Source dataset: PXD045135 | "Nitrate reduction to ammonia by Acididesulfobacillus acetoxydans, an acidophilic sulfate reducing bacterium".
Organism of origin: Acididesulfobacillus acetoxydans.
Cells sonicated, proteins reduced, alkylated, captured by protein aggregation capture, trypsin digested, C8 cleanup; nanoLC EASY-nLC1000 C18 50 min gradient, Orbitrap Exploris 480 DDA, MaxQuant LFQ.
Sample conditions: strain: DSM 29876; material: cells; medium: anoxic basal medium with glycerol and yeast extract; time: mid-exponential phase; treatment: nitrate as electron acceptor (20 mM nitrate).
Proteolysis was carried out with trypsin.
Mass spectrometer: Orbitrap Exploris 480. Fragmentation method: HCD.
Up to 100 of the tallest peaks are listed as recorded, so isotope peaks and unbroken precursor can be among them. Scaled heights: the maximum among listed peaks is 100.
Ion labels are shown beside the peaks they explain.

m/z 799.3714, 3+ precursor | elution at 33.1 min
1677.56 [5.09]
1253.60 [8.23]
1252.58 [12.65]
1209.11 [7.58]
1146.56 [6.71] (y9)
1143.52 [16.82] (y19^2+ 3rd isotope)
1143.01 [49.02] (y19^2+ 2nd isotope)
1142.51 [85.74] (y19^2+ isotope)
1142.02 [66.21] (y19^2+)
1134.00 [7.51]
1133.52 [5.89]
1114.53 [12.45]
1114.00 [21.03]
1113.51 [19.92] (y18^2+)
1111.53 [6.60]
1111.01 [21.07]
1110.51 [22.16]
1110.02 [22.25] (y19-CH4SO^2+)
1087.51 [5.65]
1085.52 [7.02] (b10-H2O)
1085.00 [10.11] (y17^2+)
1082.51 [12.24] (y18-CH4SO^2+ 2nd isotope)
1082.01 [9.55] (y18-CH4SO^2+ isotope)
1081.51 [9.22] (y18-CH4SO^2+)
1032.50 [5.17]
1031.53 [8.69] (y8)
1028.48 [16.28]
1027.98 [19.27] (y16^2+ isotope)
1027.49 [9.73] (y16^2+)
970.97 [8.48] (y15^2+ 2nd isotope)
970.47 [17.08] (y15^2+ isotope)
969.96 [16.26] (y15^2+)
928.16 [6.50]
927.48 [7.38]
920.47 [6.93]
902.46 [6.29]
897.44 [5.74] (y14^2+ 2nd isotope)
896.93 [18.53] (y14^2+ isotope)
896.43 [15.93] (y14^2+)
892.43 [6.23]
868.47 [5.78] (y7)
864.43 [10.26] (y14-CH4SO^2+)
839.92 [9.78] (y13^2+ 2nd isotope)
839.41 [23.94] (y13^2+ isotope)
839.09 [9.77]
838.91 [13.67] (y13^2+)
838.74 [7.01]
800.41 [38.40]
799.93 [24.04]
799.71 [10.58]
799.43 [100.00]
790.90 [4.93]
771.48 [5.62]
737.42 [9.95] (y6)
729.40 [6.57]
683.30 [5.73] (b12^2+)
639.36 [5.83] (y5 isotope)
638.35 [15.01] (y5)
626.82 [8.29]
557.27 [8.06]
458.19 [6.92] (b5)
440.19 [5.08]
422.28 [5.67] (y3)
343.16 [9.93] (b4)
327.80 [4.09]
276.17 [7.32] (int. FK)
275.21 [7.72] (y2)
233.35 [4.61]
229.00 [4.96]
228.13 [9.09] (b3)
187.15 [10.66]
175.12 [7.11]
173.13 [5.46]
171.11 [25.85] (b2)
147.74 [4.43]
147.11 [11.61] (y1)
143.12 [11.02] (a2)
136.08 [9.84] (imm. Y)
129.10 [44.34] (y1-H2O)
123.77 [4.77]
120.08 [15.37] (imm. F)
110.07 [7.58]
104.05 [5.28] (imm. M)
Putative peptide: LGGDDFDQRVM(+15.99)DYMVSEFKK
Probability correct: 99%
Could also be: n/a
Chemical formula: C104H158N26O35S2
Calculated monoisotopic mass: 2395.0824 Da
Explained intensity: 60%
Bonds covered: 15 of 19
Source protein: Chaperone protein DnaK (dnaK, A0A8S0WDN3)
Position in protein: 198-217
Species: Acididesulfobacillus acetoxydans
Neutral mass: 2395.092 Da
Order taken from the database: Q8-M11, S16-E17